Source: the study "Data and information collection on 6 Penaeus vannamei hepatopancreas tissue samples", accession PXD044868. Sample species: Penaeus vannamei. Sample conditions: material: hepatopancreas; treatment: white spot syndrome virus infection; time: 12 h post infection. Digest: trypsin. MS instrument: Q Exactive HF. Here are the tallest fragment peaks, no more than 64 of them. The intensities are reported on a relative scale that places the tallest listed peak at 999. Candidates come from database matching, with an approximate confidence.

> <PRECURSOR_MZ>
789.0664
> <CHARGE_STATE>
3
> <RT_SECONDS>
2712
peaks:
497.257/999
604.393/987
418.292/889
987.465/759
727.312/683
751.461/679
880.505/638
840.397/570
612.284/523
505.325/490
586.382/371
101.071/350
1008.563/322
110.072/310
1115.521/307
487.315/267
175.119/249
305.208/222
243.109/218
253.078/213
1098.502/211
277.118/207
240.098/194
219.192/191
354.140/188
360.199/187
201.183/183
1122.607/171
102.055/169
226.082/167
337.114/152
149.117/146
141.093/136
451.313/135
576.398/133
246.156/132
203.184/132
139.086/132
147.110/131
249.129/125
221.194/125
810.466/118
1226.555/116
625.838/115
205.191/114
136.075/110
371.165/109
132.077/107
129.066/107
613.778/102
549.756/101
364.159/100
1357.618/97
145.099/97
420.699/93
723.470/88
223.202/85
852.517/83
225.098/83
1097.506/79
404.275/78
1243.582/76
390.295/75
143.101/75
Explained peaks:
- 175.119: y1 +R
- 246.156: y2 +A
- 360.199: y3 +N
- 497.257: y4 +H
- 249.129: y4^2+
- 612.284: y5 +D
- 727.312: y6 +D
- 364.159: y6^2+
- 840.397: y7 +I
- 420.699: y7^2+
- 987.465: y8 +F
- 1115.521: y9 +Q
- 1243.582: y10 +Q
- 1357.618: y11 +N
- 418.292: b1 +[iTRAQ8plex]-L
- 505.325: b2 +S
- 604.393: b3 +V
- 751.461: b4 +F
- 880.505: b5 +E
- 1008.563: b6 +Q
- 1122.607: b7 +N
- 1097.506: y9-18
- 1098.502: y9-17
- 549.756: y9-17^2+
- 1226.555: y10-17
- 613.778: y10-17^2+
- 487.315: b2-18
- 586.382: b3-18
- 390.295: a1
- 576.398: a3
- 723.470: a4
- 852.517: a5
- 243.109: int. QN
- 277.118: int. FE
- 371.165: int. QNQ
- 101.071: imm Q
- 102.055: imm E
- 110.072: imm H
Candidate: [iTRAQ8plex]-LSVFEQNQQFIDDHNAR
Est. probability: 0.99
Modifications: an iTRAQ 8-plex tag on the N-terminus; Error: +0.4 ppm; Bond coverage: 16 of 16; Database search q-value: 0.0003; Neutral mass: 2364.177 Da; Order not fixed by the main ion series: none